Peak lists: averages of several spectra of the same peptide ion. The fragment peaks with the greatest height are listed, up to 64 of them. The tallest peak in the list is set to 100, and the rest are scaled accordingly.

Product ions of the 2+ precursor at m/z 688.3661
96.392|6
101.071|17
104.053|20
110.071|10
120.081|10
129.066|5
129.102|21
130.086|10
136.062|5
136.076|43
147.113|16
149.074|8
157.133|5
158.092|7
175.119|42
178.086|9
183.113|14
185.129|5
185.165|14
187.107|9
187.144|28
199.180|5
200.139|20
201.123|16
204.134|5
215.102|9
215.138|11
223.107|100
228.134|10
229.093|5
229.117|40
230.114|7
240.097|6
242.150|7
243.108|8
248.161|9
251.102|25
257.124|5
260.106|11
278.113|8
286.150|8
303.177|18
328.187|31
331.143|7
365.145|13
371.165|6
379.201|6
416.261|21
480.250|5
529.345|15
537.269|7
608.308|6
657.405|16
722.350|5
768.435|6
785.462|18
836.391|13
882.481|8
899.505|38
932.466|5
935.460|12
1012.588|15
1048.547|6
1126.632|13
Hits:
1. IDVLVNNAGTMTK	near certain, 99%
Explained intensity: 26%
Backbone bonds with an ion: 11 of 12
Residues the ladder does not order: I1-D2
Peak labels:
mz,ion
229.117,b2
328.187,b3
129.102,y1-H2O
104.053,imm M
147.113,y1
201.123,a2
836.391,y8
935.460,y9
130.086,y1-NH3
248.161,y2
243.108,NAG internal
537.269,y5
230.114,AGT internal
379.201,y3
608.308,y6
1048.547,y10
480.250,y4
722.350,y7

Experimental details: Material from Escherichia coli was analysed. Fragmentation by HCD.